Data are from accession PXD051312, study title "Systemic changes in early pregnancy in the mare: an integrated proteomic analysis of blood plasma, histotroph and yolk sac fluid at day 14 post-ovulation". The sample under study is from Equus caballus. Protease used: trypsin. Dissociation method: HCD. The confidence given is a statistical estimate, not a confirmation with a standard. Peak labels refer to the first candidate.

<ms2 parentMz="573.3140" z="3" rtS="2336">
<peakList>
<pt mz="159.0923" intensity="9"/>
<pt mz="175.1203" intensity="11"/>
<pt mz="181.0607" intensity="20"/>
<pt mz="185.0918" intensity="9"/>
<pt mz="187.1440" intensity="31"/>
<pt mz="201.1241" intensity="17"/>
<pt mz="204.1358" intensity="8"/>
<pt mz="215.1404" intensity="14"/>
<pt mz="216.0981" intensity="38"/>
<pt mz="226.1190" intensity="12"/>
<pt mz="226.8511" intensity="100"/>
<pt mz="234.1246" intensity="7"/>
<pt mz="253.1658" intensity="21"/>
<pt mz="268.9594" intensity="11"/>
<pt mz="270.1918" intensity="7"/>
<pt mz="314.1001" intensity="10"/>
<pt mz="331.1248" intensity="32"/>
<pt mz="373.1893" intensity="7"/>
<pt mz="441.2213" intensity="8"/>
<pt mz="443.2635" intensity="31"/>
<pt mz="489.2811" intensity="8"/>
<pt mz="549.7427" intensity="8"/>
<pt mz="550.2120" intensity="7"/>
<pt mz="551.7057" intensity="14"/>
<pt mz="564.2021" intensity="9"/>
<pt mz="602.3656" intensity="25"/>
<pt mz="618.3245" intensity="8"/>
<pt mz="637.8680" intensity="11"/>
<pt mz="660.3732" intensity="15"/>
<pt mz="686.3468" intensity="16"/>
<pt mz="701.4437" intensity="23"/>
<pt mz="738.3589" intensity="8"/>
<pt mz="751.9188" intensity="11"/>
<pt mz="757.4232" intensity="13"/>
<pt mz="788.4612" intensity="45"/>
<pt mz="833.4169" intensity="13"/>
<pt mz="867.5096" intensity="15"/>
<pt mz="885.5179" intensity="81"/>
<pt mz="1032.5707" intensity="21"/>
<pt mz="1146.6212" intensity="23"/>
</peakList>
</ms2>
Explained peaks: 204.14: y2 +GK, 489.28: y4 +RE, 602.37: y5 +L, 701.44: y6 +V, 788.46: y7 +S, 885.52: y8 +P, 443.26: y8^2, 1032.57: y9 +F, 1146.62: y10 +N, 637.87: y11^2 +K, 751.92: y13^2 +DI, 216.10: b2 +SQ, 331.12: b3 +D, 686.35: b6 +IKN, 833.42: b7 +F, 867.51: y8-H2O, 314.10: b3-NH3, 185.09: internal PS, 270.19: internal LR
Putative peptide: SQDIKNFPSVLREGK
Probability: 0.99
Formula: C75H124N22O24 | Mass error: +2.5 ppm | Share of listed intensity explained: 55% | Protein's organism: Equus caballus | Observed mass: 1716.920 Da | Order taken from the database: S1-Q2, R12-E13, G14-K15